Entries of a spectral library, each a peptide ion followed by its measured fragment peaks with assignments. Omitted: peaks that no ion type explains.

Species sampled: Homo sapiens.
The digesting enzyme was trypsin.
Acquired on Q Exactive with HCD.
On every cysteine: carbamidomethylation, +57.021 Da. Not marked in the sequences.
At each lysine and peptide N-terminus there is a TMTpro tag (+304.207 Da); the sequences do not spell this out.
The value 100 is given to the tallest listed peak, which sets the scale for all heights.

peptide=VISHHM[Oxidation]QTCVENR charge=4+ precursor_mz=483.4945
1. '101.07': 9 immonium Q
2. '102.06': 7 immonium E
3. '110.07': 100 immonium H
4. '112.09': 9 immonium R-17
5. '158.09': 12 y1-17
6. '175.12': 39 y1
7. '201.12': 4 int IS
8. '225.10': 6 int SH
9. '232.11': 9 int CV-28
10. '260.11': 5 int CV
11. '272.14': 13 y2-17
12. '275.13': 3 int HH
13. '285.10': 3 int HM[Oxidation]
14. '289.16': 32 y2
15. '305.21': 20 whole tag
16. '344.15': 5 int SHH-18
17. '362.16': 3 int SHH
18. '371.23': 2 b4^2
19. '376.29': 16 a1
20. '389.15': 2 int CVE
21. '400.19': 8 y3-18
22. '401.18': 5 y3-17
23. '404.28': 49 b1
24. '418.20': 34 y3
25. '439.76': 14 b5^2
26. '513.28': 10 b6^2
27. '517.27': 24 y4
28. '517.37': 12 b2
29. '577.31': 3 b7^2
30. '586.39': 3 b3-18
31. '604.40': 15 b3
32. '618.82': 2 b8-18^2
33. '619.33': 3 b8-18^2+i
34. '660.28': 4 y5-17
35. '677.30': 16 y5
36. '713.46': 9 a4
37. '723.45': 8 b4-18
38. '741.46': 23 b4
39. '778.35': 3 y6
40. '906.41': 2 y7
Match confidence: 99%